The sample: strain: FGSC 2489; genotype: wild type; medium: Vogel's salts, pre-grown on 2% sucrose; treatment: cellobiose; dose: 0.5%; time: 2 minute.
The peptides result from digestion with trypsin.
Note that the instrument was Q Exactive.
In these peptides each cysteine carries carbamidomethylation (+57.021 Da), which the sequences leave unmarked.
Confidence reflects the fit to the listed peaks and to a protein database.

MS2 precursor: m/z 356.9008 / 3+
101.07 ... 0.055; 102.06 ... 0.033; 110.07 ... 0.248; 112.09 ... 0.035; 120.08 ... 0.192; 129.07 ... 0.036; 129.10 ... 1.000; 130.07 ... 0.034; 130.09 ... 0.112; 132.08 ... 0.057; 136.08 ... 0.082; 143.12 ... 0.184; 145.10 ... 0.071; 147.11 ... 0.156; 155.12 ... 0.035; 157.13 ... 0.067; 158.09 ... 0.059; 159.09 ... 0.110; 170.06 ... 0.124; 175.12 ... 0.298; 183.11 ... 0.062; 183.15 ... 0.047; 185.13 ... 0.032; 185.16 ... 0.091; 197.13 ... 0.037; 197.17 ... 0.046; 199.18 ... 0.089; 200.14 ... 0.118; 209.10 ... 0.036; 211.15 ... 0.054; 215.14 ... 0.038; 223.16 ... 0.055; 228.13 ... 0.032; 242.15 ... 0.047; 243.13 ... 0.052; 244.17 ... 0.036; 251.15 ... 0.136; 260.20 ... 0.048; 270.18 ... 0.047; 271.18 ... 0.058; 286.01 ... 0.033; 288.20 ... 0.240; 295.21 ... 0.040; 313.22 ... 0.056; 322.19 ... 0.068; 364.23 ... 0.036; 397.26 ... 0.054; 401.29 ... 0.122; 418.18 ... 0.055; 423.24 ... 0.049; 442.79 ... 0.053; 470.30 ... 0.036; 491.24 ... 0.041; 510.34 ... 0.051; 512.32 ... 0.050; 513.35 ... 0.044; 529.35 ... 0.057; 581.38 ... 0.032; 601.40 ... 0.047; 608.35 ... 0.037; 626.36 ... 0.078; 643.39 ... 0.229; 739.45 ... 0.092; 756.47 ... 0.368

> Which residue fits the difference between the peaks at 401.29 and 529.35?
The gap is 128.06, which matches glutamine (Q), residue mass 128.06.

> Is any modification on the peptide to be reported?
No, there is none to report.

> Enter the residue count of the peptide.
It has 9 residues.

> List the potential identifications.
LAKLNQILR
Match confidence: 90%
Also possible: LAKLNQLLR - 10%
I/L variants: identical fragment masses.

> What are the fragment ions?
756.47 = y6, 175.12 = y1, 288.20 = y2, 643.39 = y5, 401.29 = y3, 739.45 = y6-17, 626.36 = y5-17, 157.13 = a2, 158.09 = y1-17, 271.18 = y2-17, 529.35 = y4, 313.22 = b3, 101.07 = imm. Q, 442.79 = y7(2+), 512.32 = y4-17, 295.21 = b3-18, 112.09 = imm. R-17, 185.13 = b2

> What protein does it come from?
Enolase (emp-7, Q7RV85), residues 408 to 416; it is shared, with other genes numbering 1.